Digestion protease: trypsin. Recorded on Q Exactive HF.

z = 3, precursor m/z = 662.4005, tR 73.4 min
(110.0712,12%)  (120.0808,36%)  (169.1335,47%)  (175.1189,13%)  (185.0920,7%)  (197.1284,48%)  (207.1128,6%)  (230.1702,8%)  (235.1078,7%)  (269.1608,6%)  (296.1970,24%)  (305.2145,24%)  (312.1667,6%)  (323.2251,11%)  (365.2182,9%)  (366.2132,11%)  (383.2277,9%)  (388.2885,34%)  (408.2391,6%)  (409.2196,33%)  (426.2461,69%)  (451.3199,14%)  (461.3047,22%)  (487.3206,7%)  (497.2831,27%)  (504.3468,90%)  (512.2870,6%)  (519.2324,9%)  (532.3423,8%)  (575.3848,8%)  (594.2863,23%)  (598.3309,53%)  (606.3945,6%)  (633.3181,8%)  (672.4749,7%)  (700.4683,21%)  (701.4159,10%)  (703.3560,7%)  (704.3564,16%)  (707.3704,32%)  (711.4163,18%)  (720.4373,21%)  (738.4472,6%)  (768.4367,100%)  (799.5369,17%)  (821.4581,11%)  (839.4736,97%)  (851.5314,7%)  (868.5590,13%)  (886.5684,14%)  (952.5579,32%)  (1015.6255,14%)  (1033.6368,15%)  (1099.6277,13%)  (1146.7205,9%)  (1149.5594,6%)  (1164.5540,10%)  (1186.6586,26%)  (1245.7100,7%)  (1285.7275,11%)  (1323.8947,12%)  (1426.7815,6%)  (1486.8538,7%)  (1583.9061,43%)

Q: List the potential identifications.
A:
1. AK(tmtpro)PVVSFIAGITAPPGR (confidence 0.99)

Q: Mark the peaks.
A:
Imm-F 120.0808
int(PV-CO) 169.1335
y1 175.1189
int(PV) 197.1284
int(SF-CO) 207.1128
int(SF) 235.1078
int(PVV) 296.1970
intact tag 305.2145
y3-NH3 312.1667
int(PVVS) 383.2277
y4-NH3 409.2196
y4 426.2461
b2-NH3 487.3206
y5 497.2831
b2 504.3468
y6 598.3309
a4 672.4749
b4 700.4683
y7 711.4163
y8 768.4367
b5 799.5369
y9-H2O 821.4581
y9 839.4736
b6-H2O 868.5590
b6 886.5684
y10 952.5579
b7-H2O 1015.6255
b7 1033.6368
y11 1099.6277
b8 1146.7205
y12 1186.6586
y13 1285.7275